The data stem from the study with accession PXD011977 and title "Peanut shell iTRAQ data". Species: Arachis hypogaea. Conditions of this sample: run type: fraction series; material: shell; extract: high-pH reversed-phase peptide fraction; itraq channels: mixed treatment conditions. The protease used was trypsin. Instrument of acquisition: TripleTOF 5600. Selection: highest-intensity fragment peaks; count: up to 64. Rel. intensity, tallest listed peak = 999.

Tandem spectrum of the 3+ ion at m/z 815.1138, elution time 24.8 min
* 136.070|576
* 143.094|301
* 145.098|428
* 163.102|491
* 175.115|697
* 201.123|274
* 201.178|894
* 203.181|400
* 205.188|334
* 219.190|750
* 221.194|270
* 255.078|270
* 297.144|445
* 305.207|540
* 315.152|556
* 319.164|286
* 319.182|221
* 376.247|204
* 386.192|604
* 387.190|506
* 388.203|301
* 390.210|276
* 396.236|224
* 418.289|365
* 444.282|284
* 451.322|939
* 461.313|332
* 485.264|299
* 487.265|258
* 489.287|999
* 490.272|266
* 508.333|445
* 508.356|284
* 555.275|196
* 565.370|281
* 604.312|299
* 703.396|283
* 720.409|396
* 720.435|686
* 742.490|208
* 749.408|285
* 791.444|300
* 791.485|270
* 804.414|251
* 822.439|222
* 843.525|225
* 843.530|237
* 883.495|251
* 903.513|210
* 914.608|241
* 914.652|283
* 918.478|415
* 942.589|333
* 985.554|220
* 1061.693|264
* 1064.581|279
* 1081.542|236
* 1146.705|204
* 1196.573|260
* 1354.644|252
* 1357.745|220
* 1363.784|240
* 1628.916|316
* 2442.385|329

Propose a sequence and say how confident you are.
* (itraq8)-RPALTVFGTDYNTVDGTGVR (confidence 99%)

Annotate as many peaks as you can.
y5 (489.287) | y6 (604.312) | y8 (804.414) | y9 (918.478) | y10 (1081.542) | y11 (1196.573) | y13 (1354.644) | b1 (461.313) | b4 (742.490) | b5 (843.530) | b6 (942.589) | b8 (1146.705)

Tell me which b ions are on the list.
b1, b4, b5, b6 and b8.

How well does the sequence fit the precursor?
The calculated value is m/z 815.1009, and the resulting error is +15.8 ppm.

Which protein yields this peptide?
UDP-glucose 4-epimerase (Ahy_A05g024723, A0A445D6H5), residues 271 to 290; the same sequence is also encoded elsewhere (other genes: 1).